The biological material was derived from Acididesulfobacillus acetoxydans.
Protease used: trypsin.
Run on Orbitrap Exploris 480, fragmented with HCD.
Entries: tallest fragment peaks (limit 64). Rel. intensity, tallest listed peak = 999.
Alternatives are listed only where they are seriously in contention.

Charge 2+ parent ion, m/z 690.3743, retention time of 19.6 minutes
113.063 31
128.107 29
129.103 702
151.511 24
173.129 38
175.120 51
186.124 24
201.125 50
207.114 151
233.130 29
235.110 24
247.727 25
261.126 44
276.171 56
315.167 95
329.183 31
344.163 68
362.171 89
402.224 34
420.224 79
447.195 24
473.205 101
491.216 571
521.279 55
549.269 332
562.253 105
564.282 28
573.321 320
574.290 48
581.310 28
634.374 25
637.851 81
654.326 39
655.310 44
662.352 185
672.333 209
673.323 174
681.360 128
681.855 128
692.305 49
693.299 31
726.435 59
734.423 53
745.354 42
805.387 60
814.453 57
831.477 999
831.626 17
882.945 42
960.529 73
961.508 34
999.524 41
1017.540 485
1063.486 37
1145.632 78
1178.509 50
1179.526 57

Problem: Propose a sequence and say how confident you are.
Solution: SFKGEPPVRYLS [0.99]

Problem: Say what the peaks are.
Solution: {"186.12": "internal-KG", "201.13": "y2-H2O", "207.11": "a2", "235.11": "b2", "276.17": "internal-FK", "315.17": "internal-KGE", "420.22": "b4", "521.28": "y4-NH3", "549.27": "b5", "573.32": "y10(2+)", "581.31": "b10(2+)", "637.85": "b11(2+)", "681.86": "precursor-NH3(2+)", "726.44": "internal-PPVRYL", "734.42": "y6", "814.45": "y7-NH3", "831.48": "y7", "999.52": "y9-H2O", "1017.54": "y9", "1145.63": "y10"}